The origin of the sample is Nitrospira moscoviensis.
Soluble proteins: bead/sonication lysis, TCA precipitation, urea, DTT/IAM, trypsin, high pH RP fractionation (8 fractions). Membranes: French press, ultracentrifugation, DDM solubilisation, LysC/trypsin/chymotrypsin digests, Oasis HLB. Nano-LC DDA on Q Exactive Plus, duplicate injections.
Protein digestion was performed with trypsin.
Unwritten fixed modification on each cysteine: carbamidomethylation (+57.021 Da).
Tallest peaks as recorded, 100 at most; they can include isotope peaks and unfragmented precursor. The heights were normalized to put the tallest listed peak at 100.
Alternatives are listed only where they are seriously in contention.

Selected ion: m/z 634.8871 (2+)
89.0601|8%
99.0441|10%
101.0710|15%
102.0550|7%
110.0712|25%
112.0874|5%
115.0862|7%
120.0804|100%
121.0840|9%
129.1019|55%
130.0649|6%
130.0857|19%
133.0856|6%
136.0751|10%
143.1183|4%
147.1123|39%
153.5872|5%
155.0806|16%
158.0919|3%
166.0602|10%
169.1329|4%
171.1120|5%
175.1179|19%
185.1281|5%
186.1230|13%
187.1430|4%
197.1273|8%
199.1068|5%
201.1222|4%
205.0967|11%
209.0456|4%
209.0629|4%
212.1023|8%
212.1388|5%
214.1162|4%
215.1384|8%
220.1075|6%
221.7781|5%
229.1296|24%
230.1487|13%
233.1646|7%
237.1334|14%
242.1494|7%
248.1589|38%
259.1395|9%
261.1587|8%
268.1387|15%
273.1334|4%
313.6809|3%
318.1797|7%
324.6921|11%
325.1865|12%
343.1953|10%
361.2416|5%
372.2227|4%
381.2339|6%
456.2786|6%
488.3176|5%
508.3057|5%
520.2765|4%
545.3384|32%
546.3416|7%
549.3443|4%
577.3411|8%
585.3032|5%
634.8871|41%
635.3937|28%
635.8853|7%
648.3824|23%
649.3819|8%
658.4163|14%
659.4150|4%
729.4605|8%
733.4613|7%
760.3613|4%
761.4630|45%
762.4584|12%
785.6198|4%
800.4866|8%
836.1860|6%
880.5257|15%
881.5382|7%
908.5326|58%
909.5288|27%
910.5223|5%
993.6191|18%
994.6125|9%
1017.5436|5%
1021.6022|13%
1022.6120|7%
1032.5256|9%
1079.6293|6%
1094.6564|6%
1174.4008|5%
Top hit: [Gln->pyro-Glu]-QRIPVALFITK - secure, 99%
Modifications: cyclisation to pyroglutamate on the N-terminus
Formula: C61H101N15O14
Error: -4.4 ppm
Matched intensity: 58%
Species: Nitrospira moscoviensis
Stretches of unproven order: Q1-R2, I3-V5
Matched peaks:
147.11 → y1
248.16 → y2
361.24 → y3
508.31 → y4
268.14 → b2
577.34 → b5
648.38 → b6
324.69 → b6++
761.46 → b7
381.23 → b7++
908.53 → b8
1021.60 → b9
129.10 → y1-H2O
130.09 → y1-NH3
230.15 → y2-H2O
549.34 → a5
733.46 → a7
993.62 → a9
634.89 → precursor++
143.12 → int VA-CO
169.13 → int PV-CO
171.11 → int VA
185.13 → int AL
187.14 → int IT-CO
197.13 → int PV
215.14 → int IT
233.16 → int LF-CO
261.16 → int LF
101.07 → Imm-Q
112.09 → Imm-R-NH3
120.08 → Imm-F
121.08 → Imm-F isotope
635.39 → precursor++ isotope
649.38 → b6 isotope
909.53 → b8 isotope
1022.61 → b9 isotope
Further peaks fit a co-eluting peptide: FGIAGKPTLSEAALGVLTR [z=3] - y1 175.12, b2 205.10, b3 318.18, y4 488.32, y5 545.34, y6 658.42, y7 729.46